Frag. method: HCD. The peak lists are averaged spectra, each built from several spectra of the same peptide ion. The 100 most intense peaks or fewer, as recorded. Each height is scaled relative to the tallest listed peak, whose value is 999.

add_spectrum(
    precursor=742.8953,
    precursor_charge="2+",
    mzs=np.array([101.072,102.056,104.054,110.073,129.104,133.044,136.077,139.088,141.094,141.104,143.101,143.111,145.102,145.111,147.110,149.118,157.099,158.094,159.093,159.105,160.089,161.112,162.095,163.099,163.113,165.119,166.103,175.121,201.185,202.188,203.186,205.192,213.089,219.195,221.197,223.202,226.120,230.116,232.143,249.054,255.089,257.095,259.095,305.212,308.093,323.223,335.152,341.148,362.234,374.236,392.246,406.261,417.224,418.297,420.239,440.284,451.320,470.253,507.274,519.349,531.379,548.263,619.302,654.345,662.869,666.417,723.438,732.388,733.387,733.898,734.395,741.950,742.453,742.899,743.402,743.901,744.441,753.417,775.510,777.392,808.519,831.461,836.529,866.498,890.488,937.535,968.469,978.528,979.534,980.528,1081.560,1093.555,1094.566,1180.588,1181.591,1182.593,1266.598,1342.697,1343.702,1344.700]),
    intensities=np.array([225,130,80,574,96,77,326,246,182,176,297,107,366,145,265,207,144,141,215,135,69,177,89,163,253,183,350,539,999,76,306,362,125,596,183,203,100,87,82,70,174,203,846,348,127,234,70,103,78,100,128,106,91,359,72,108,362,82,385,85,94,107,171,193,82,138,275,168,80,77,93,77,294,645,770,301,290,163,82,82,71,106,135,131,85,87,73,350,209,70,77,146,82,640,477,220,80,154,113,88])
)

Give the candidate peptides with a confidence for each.
[iTRAQ8plex]-SDFVLAMGQGR 99%

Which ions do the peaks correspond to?
imm Q 101.072, imm M 104.054, y_1-NH3 158.094, y_1 175.121, y_2 232.143, tag ion 305.212, b_1 392.246, y_4 417.224, b_2 507.274, y_5 548.263, y_6 619.302, b_3 654.345, y_7 732.388, y_7 iso1 733.387, precursor-H2O++ 733.898, precursor-NH3++ 734.395, precursor++ 742.899, precursor++ iso1 743.402, precursor++ iso2 743.901, b_4 753.417, y_8 831.461, b_5 866.498, b_6 937.535, y_9 978.528, y_9 iso1 979.534, y_9 iso2 980.528, y_10 1093.555, y_10 iso1 1094.566

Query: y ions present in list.
y1, y2, y4, y5, y6, y7, y8, y9 and y10.

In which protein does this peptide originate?
Trigger factor (tig, P0A850), residues 183 to 193.

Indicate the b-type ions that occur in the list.
b1, b2, b3, b4, b5 and b6.